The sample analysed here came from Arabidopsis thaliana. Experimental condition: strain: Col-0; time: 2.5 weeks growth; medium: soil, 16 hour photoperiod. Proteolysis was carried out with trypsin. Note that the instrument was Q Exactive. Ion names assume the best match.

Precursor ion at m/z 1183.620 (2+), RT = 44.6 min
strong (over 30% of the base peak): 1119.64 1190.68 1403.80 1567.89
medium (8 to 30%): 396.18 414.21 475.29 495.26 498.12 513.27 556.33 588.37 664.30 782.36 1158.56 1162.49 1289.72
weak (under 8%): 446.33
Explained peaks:
1190.68  y11
1119.64  y10
1403.80  y13
588.37  y5
1158.56  b12-H2O
475.29  y4
513.27  b6
495.26  b6-H2O
782.36  b9-H2O
Top hit: EGVAGVADTYNVAPFSSILLQSK
Confidence in the match: 0.90
PTMs: none
Chemical formula: C106H168N26O35
Monoisotopic mass: 2365.2165 Da
Backbone bonds with an ion: 6 of 22
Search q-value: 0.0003
Measured neutral mass: 2365.225 Da
Order not fixed by the main ion series: E1-V6, A7-Y10, N11-V12, P14-I18, L20-K23